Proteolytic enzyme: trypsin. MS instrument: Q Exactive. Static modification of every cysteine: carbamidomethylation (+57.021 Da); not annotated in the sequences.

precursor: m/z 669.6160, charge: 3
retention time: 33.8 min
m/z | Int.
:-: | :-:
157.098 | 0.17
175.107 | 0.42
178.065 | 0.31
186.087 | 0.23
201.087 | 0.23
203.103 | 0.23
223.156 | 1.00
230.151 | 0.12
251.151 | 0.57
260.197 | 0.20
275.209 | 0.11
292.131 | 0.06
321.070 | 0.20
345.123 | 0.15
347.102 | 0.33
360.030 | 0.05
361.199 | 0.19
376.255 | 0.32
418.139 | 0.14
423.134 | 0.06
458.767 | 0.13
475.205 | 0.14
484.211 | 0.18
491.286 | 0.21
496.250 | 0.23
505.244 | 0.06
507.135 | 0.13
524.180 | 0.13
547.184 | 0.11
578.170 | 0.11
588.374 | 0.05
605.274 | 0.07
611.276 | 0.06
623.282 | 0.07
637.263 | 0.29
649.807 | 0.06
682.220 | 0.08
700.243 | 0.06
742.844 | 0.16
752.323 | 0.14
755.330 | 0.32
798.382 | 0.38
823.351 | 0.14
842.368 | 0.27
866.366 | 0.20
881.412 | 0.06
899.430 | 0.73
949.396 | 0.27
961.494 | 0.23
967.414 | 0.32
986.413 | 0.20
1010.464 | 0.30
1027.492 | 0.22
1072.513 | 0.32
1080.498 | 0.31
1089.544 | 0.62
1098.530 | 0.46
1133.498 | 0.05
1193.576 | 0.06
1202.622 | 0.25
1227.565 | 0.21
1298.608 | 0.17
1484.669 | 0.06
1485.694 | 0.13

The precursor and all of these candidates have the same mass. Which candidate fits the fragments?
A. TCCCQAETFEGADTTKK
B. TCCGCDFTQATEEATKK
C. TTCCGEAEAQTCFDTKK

The answer is TTCCGEAEAQTCFDTKK, option C. Matched b and y ions by option: 2 for A, 2 for B and 13 for C.

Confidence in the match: 99%
Peaks accounted for:
275.209 y2 +KK
376.255 y3 +T
491.286 y4 +D
798.382 y6 +CF
899.430 y7 +T
1027.492 y8 +Q
1098.530 y9 +A
1227.565 y10 +E
1298.608 y11 +A
649.807 y11++
1484.669 y13 +GE
742.844 y13++
203.103 b2 +TT
881.412 y7-H2O
1010.464 y8-NH3
505.244 y8-H2O++
345.123 b3-H2O
175.107 a2
347.102 internal CGE
418.139 internal CGEA
423.134 internal CFD
507.135 internal CCGE
524.180 internal TCFD